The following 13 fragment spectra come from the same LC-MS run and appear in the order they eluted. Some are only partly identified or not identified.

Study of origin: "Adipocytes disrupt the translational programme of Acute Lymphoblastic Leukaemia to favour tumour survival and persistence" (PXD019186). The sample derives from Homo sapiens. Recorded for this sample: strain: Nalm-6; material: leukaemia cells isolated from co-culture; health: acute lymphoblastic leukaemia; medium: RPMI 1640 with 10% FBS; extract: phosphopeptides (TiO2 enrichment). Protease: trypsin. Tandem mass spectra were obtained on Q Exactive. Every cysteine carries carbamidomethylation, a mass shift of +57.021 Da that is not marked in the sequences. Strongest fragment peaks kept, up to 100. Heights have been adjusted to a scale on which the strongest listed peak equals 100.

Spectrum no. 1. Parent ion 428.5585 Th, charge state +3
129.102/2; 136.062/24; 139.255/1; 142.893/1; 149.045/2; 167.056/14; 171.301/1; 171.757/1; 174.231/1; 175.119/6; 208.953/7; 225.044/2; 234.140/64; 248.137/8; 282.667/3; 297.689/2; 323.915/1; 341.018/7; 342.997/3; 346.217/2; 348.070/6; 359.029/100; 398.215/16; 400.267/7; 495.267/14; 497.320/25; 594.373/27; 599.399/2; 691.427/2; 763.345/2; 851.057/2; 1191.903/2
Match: RTAS(ph)PPPPPKR - 90% / RT(ph)ASPPPPPKR - 5%
Mods: phosphorylation on S4; Molecular formula: C53H91N18O17P; Intensity explained: 31%; Source protein: Serine/arginine repetitive matrix protein 1 (SRRM1, Q8IYB3)
Interpreted peaks for the first candidate: y1+ 175.119 | y3+ 400.267 | y4+ 497.320 | y5+ 594.373 | y5++ 297.689 | y6+ 691.427 | y6++ 346.217 | b4-H3PO4+ 398.215 | b5-H3PO4+ 495.267 | b5-H3PO4++ 248.137

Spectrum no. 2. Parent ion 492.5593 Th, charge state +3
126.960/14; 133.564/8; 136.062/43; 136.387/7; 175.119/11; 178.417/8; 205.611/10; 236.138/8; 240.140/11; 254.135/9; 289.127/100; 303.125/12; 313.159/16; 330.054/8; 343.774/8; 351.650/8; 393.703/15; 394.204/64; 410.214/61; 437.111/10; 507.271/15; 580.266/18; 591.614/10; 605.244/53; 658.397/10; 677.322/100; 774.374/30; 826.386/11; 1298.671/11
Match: RSS(ph)PPPPPSGSSSR - 80% / RS(ph)SPPPPPSGSSSR - 20%
Source protein: Zinc finger protein 318 (ZNF318, Q5VUA4)
Interpreted peaks for the first candidate: y1+ 175.119 | y6+ 580.266 | y7+ 677.322 | y8+ 774.374 | b5+ 605.244 | b5++ 303.125 | b6++ 351.650 | b3-H3PO4+ 313.159 | b4-H3PO4+ 410.214 | b4-H3PO4++ 205.611 | b5-H3PO4+ 507.271 | b5-H3PO4++ 254.135

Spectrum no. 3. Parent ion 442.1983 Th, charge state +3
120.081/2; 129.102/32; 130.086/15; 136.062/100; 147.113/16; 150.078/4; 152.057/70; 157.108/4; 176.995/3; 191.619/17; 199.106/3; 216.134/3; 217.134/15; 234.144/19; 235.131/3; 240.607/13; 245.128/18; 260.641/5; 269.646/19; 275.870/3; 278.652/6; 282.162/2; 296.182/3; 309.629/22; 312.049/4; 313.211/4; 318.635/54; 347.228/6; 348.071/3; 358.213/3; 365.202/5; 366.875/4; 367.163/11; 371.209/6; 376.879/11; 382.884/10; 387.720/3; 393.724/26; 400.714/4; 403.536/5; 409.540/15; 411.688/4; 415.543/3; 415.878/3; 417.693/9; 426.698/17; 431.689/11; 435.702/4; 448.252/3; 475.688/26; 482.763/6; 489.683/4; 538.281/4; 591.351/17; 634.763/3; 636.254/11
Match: RRS(ph)SS(ph)PFLSK - 70% / RRS(ph)S(ph)SPFLSK - 15% / RRSS(ph)S(ph)PFLSK - 10%
Source protein: Cyclin-dependent kinase 12 (CDK12, Q9NYV4)
Interpreted peaks for the first candidate: y1+ 147.113 | y2+ 234.144 | y3+ 347.228 | y5+ 591.351 | y5++ 296.182 | b2+ 313.211 | b2++ 157.108 | b3++ 240.607 | b7++ 489.683 | y1-H2O+ 129.102 | y1-NH3+ 130.086 | y2-H2O+ 216.134 | b3-H3PO4++ 191.619 | b4-H3PO4++ 235.131 | b5-H3PO4+ 636.254 | b5-H3PO4++ 318.635 | b6-H3PO4++ 367.163 | p-H3PO4+++ 409.540 | PFL internal 358.213 | Imm-F 120.081

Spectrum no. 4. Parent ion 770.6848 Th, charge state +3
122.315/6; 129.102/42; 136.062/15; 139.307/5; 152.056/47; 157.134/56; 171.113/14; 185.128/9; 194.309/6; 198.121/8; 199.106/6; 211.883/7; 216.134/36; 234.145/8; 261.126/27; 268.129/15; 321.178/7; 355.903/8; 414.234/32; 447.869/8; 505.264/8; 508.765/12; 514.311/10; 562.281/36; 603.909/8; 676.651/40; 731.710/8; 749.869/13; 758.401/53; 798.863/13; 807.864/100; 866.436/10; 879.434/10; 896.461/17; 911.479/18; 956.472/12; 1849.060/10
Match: ALPTSKPEGSLHS(ph)S(ph)PVGPSSSK - 60% / ALPTSKPEGS(ph)LHSS(ph)PVGPSSSK - 20% / ALPTSKPEGS(ph)LHS(ph)SPVGPSSSK - 5%
Source protein: Zinc finger CCCH domain-containing protein 4 (ZC3H4, Q9UPT8)
Interpreted peaks for the first candidate: y2+ 234.145 | y3+ 321.178 | y5+ 505.264 | y6+ 562.281 | y8+ 758.401 | b2+ 185.128 | y1-H2O+ 129.102 | y2-H2O+ 216.134 | y16-H3PO4++ 807.864 | a2+ 157.134 | PT-CO internal 171.113 | PT internal 199.106 | PTSK internal 414.234

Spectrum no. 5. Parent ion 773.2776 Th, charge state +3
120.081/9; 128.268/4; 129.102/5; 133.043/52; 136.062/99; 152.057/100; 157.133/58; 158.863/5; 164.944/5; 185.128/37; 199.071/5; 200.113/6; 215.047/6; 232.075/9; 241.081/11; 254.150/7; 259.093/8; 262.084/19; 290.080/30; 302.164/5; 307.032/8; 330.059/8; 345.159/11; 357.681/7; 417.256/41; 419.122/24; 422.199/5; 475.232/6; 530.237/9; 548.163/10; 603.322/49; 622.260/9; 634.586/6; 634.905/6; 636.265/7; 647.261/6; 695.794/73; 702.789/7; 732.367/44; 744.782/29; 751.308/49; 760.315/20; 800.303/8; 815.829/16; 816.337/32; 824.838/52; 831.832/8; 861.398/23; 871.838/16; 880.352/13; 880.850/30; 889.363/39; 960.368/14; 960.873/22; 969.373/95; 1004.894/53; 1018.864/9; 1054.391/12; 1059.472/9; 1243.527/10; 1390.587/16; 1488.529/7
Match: IACEEEFS(ph)DS(ph)EEEGEGGRK - 90%
Mods: phosphorylation on S8 and phosphorylation on S10; Molecular formula: C86H134N24O45P2S; Intensity explained: 31%; Source protein: Histone deacetylase 1 (HDAC1, Q13547)
Interpreted peaks: y4+ 417.256 | y6+ 603.322 | y6++ 302.164 | y7+ 732.367 | y8+ 861.398 | b2+ 185.128 | b3+ 345.159 | y1-H2O+ 129.102 | y7-H2O++ 357.681 | y8-H2O++ 422.199 | y10-H3PO4+ 1059.472 | y10-H3PO4++ 530.237 | y13-H3PO4++ 744.782 | a2+ 157.133 | CEE internal 419.122 | CEEE internal 548.163 | Imm-F 120.081 | Imm-C(cam) 133.043

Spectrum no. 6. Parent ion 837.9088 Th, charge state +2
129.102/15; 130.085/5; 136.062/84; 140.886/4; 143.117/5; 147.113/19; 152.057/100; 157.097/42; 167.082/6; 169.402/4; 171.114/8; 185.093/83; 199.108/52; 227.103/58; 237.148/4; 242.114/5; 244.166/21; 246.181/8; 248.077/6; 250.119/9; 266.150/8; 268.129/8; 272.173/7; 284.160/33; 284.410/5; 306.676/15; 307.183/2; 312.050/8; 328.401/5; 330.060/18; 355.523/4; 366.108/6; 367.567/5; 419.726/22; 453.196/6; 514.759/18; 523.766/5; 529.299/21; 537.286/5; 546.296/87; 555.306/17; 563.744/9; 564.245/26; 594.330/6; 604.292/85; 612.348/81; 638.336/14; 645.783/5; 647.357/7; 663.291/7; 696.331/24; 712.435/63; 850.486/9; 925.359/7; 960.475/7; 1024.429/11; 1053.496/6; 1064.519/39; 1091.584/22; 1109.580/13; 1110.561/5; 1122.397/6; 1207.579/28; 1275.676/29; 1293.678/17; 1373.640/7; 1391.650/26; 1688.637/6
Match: SPVPSPGSSS(ph)PQLQVK - 55% / SPVPSPGS(ph)SSPQLQVK - 20% / SPVPSPGSS(ph)SPQLQVK - 15%
Source protein: MICAL-like protein 1 (MICALL1, Q8N3F8)
Interpreted peaks for the first candidate: y1+ 147.113 | y2+ 246.181 | y6+ 712.435 | y9+ 1053.496 | y11+ 1207.579 | y11++ 604.292 | y13+ 1391.650 | y13++ 696.331 | b2+ 185.093 | b3+ 284.160 | y1-H2O+ 129.102 | y1-NH3+ 130.085 | y11-H3PO4++ 555.306 | y13-H3PO4+ 1293.678 | y13-H2O+ 1373.640 | b2-H2O+ 167.082 | b3-H2O+ 266.150 | a2+ 157.097 | SPG internal 242.114

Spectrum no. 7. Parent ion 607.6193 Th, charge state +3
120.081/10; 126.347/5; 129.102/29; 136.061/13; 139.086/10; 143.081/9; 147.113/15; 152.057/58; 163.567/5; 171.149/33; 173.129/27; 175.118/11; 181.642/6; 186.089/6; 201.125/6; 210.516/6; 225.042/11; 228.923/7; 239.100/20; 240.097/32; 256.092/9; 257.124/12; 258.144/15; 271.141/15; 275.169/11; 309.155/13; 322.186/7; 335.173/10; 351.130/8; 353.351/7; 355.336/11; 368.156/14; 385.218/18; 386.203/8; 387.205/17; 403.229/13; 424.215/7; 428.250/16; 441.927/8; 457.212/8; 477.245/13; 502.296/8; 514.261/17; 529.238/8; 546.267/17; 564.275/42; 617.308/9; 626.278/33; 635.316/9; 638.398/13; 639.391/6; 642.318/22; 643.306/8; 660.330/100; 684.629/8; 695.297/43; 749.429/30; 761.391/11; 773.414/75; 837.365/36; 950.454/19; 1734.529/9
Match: AAS(ph)PPASASDLIEQQQK - 85% / AASPPASAS(ph)DLIEQQQK - 5% / AASPPAS(ph)ASDLIEQQQK - 5%
Mods: phosphorylation on S3; Molecular formula: C73H122N21O31P; Intensity explained: 45%; Source protein: Striatin-interacting protein 1 (STRIP1, Q5VSL9)
Interpreted peaks for the first candidate: y1+ 147.113 | y2+ 275.169 | y3+ 403.229 | y5+ 660.330 | y6+ 773.414 | b2+ 143.081 | y1-H2O+ 129.102 | y2-NH3+ 258.144 | y3-H2O+ 385.218 | y3-NH3+ 386.203 | y4-NH3+ 514.261 | y5-H2O+ 642.318 | y5-NH3+ 643.306 | b4-H3PO4+ 309.155 | b6-H3PO4+ 477.245 | b7-H3PO4+ 564.275 | b8-H3PO4+ 635.316 | b10-H3PO4+ 837.365 | b11-H3PO4+ 950.454 | QQ internal 257.124

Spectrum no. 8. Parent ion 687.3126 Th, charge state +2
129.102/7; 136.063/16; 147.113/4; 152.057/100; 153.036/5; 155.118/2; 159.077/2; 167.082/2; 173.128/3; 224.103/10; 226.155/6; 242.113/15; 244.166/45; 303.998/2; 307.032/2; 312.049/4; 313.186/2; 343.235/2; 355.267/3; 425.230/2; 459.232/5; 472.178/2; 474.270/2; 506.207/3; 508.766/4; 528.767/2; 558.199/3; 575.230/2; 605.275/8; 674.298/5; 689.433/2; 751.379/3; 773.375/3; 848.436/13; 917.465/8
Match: ASTVS(ph)PGGYMVPK - 99%
Mods: phosphorylation on S5; Molecular formula: C57H93N14O21PS; Intensity explained: 42%; Source protein: Transcription factor Gibbin (AHDC1, Q5TGY3)
Interpreted peaks: y1+ 147.113 | y2+ 244.166 | y3+ 343.235 | y4+ 474.270 | y7+ 751.379 | y8+ 848.436 | b2+ 159.077 | y1-H2O+ 129.102 | y2-H2O+ 226.155 | y9-H3PO4+ 917.465 | y9-H3PO4++ 459.232 | y10-H3PO4++ 508.766 | b3-H2O+ 242.113 | PGGYM internal 506.207 | PGGYMV internal 605.275

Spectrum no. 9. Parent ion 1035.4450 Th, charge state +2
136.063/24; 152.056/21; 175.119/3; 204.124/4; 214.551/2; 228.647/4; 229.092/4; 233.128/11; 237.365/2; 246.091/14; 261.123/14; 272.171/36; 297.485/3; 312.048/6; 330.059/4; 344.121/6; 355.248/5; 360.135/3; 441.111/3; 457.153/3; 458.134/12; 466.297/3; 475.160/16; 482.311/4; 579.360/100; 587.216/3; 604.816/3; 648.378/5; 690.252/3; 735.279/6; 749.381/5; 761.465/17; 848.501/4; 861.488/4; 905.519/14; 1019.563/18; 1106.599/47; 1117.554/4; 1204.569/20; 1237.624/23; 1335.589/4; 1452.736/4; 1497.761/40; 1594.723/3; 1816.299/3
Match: KFES(ph)MYVEKLY(ph)GPYR - 30% / KFESMY(ph)VEKLY(ph)GPYR - 20% / KFES(ph)MYVEKLYGPY(ph)R - 5% / none of these - 45%
Interpreted peaks for the first candidate: y1+ 175.119 | y5+ 735.279 | y9+ 1204.569 | b10+ 1335.589 | b10-H3PO4+ 1237.624

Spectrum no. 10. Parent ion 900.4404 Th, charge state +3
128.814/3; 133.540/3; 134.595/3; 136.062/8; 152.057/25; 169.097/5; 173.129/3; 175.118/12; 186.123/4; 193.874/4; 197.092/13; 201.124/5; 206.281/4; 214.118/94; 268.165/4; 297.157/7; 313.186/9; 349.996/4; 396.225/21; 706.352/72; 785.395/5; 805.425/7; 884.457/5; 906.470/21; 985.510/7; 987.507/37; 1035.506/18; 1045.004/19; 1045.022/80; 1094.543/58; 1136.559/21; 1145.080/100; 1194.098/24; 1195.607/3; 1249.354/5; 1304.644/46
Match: VNVTVDYIRPAS(ph)PATETVPAFSER - 99%
Mods: phosphorylation on S12; Molecular formula: C116H184N31O41P; Intensity explained: 83%; Source protein: Staphylococcal nuclease domain-containing protein 1 (SND1, Q7KZF4)
Interpreted peaks: y1+ 175.118 | y6+ 706.352 | y7+ 805.425 | y8+ 906.470 | y9+ 1035.506 | y10+ 1136.559 | y12+ 1304.644 | b2+ 214.118 | b3+ 313.186 | y18-H3PO4++ 987.507 | y19-H3PO4++ 1045.022 | y20-H3PO4++ 1094.543 | y21-H3PO4++ 1145.080 | b2-NH3+ 197.092 | b4-H2O+ 396.225 | a2+ 186.123 | PA internal 169.097 | VT-CO internal 173.129 | VT internal 201.124 | VPA internal 268.165

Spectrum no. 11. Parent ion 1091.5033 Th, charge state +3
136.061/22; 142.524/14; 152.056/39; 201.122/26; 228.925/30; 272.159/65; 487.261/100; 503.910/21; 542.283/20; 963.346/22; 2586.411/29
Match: TVAISDAAQLPHDYCTT(ph)PGGTLFSTTPGGTR - 10% / TVAISDAAQLPHDYCTTPGGTLFSTT(ph)PGGTR - 10% / TVAISDAAQLPHDYCTTPGGTLFS(ph)TTPGGTR - 10% / TVAISDAAQLPHDY(ph)CTTPGGTLFSTTPGGTR - 10% / none of these - 60%
Interpreted peaks for the first candidate: y5+ 487.261 | b2+ 201.122 | b3+ 272.159

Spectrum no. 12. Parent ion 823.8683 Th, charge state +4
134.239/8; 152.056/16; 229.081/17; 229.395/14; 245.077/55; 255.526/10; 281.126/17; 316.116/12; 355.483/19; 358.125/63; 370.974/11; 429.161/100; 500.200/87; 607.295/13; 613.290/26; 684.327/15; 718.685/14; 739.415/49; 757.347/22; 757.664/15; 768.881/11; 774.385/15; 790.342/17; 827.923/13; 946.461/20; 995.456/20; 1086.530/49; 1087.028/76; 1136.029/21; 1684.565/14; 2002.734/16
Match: (ac)-ADEAALALQPGGS(ph)PSAAGADREAASS(ph)PAGEPLR - 45% / (ac)-ADEAALALQPGGS(ph)PS(ph)AAGADREAASSPAGEPLR - 30% / (ac)-ADEAALALQPGGS(ph)PSAAGADREAAS(ph)SPAGEPLR - 15%
Source protein: NAD-dependent protein deacetylase sirtuin-1 (SIRT1, Q96EB6)
Interpreted peaks for the first candidate: y7+ 739.415 | y20++ 995.456 | y23+++ 757.664 | b2+ 229.081 | b3+ 358.125 | b4+ 429.161 | b5+ 500.200 | b6+ 613.290 | b7+ 684.327 | y20-H3PO4++ 946.461 | DE internal 245.077 | DEA internal 316.116

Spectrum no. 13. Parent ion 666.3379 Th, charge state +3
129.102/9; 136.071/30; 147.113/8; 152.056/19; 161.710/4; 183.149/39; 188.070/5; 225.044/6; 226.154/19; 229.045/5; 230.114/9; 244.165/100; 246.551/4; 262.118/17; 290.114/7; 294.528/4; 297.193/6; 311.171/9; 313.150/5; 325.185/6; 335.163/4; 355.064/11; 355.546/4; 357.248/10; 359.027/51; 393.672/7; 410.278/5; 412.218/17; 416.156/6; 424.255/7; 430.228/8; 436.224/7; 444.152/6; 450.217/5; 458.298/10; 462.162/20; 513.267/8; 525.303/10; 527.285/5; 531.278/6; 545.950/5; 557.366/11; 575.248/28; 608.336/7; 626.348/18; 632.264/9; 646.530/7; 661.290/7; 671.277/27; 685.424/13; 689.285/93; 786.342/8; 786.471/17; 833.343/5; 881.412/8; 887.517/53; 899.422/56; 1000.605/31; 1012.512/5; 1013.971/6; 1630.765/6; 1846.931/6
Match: GS(ph)YGDLGGPIITTQVTIPK - 99%
Mods: phosphorylation on S2; Molecular formula: C86H142N21O31P; Intensity explained: 56%; Source protein: Heterogeneous nuclear ribonucleoprotein K (HNRNPK, P61978)
Interpreted peaks: y1+ 147.113 | y2+ 244.165 | y3+ 357.248 | y4+ 458.298 | y5+ 557.366 | y6+ 685.424 | y7+ 786.471 | y8+ 887.517 | y9+ 1000.605 | y1-H2O+ 129.102 | y2-H2O+ 226.154 | b3-H3PO4+ 290.114 | b5-H3PO4+ 462.162 | b6-H3PO4+ 575.248 | b7-H3PO4+ 632.264 | b8-H3PO4+ 689.285 | b9-H3PO4+ 786.342 | b10-H3PO4+ 899.422 | b11-H3PO4+ 1012.512 | TQ internal 230.114 | LGGP internal 325.185 | TTQV internal 430.228